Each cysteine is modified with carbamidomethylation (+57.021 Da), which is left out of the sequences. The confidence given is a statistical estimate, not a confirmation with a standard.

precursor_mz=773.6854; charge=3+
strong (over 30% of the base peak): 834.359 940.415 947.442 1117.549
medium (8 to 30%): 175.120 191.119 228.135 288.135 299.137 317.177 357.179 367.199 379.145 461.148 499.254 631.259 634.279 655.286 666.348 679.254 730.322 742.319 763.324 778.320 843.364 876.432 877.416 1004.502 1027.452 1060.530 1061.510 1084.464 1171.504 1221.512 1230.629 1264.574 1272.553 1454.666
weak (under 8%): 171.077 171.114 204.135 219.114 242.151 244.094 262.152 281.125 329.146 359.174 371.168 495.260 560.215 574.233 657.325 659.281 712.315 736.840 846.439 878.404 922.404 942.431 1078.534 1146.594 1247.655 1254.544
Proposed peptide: AFCAGGDVVAVTSGSPTSCQYGK, probability 99%
Mods: only the fixed ones
Chemical formula: C97H151N27O35S2
Calculated monoisotopic mass: 2318.0307 Da
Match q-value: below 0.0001
From protein: 3-hydroxyisobutyryl-CoA hydrolase, mitochondrial (g.31990, A0A1B6H0K1)
Observed mass: 2318.034 Da
Labelled peaks: y2 204.135 | y3 367.199 | y4 495.260 | y5 655.286 | y6 742.319 | y7 843.364 | y8 940.415 | y9 1027.452 | y10 1084.464 | y11 1171.504 | y12 1272.553 | y17++ 878.404 | b2 219.114 | b3 379.145 | b7 679.254 | b8 778.320 | y8-H2O 922.404 | y12-H2O 1254.544 | a2 191.119 | internal GGDV 329.146 | internal PTSCQ 574.233

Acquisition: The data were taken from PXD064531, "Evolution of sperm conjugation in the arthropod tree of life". Sample details: organism: Cuerna striata; material: spermatostyles (pooled from several males); extract: SDS-PAGE gel slice, in-gel tryptic digest; fraction: gel slice 3. Protease for the digest: trypsin. Which instrument? Orbitrap Fusion Lumos.